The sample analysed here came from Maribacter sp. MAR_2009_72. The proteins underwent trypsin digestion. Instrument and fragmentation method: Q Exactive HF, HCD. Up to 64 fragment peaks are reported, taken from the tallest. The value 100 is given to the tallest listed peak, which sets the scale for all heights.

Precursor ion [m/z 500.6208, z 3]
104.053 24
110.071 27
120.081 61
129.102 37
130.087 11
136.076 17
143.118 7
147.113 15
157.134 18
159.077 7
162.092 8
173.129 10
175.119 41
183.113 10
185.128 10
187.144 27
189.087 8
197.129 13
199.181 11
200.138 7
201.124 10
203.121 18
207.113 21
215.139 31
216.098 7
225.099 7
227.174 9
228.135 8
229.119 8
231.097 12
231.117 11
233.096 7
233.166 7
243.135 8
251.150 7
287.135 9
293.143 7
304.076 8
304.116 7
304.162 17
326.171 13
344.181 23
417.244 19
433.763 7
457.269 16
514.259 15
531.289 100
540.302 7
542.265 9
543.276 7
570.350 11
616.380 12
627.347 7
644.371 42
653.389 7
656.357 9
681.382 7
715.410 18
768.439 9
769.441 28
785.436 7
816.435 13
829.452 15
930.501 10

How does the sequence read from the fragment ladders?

Taking the precursor at m/z 500.6208 with its charge of 3+, we get a neutral mass of 1498.841 Da.

y series, C-terminal end first, starting from the mass of water plus a proton (19.018):
y1 175.119: +156.101 = R
y2 304.162: +129.043 = E
y3 417.244: +113.082 = L/I
y4 531.289: +114.045 = N
y5 644.371: +113.082 = L/I
y6 715.410: +71.039 = A
y7 829.452: +114.042 = N
y8 930.501: +101.049 = T
Subtract the last y ion from the whole peptide (MH+): 569.35 = a stretch of undetermined residues

b series | from N-terminus | start H+ (1.007):
b2 215.139: +214.132 = a gap, perhaps L/I + T
b3 344.181: +129.042 = E
b4 457.269: +113.088 = L/I
b5 570.350: +113.081 = L/I
b7 785.436: +215.086 = a gap, perhaps N + T, or Q + S

These singly charged ions give only part of the sequence: [gap 214.132]ELLTNALNLER. Each L may be isoleucine.

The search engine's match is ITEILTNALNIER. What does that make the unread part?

The gap of 214.132 is IT, calculated 214.132.
The peptide's calculated mass is 1498.836 Da.

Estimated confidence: 99%
Fragment annotation: 175.119 (y1), 304.162 (y2), 417.244 (y3), 531.289 (y4), 644.371 (y5), 715.410 (y6), 829.452 (y7), 930.501 (y8), 215.139 (b2), 344.181 (b3), 457.269 (b4), 570.350 (b5), 785.436 (b7), 287.135 (y2-NH3), 514.259 (y4-NH3), 627.347 (y5-NH3), 197.129 (b2-H2O), 326.171 (b3-H2O), 653.389 (b6-H2O), 187.144 (a2), 157.134 (int(AL-CO)), 185.128 (int(AL)), 199.181 (int(IL-CO)), 200.138 (int(LN-CO)), 216.098 (int(TN)), 227.174 (int(IL)), 228.135 (int(LN)), 231.097 (int(TE)), 243.135 (int(EI))